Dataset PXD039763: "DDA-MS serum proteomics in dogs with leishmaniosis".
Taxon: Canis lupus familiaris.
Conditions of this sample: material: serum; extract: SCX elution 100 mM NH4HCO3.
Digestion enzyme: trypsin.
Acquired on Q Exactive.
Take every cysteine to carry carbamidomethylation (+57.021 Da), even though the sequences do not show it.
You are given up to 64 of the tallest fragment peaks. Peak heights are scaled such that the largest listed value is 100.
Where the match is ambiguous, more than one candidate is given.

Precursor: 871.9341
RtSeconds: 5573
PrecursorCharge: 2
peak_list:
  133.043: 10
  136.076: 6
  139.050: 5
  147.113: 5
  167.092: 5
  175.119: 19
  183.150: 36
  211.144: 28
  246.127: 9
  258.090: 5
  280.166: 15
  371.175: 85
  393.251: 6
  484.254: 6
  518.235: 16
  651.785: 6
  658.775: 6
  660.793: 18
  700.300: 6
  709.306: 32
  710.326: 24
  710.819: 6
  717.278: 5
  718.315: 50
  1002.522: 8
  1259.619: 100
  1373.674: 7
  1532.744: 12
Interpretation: PICLPCTQATNQALR - 60%
Observed mass: 1741.854 Da
Peak identities: immonium C(cam) = 133.04 | y1+ = 175.12 | a2+ = 183.15 | b2+ = 211.14 | internal PC = 258.09 | b3+ = 371.18 | b4+ = 484.25 | y9+ = 1002.52 | y11+ = 1259.62 | y13+ = 1532.74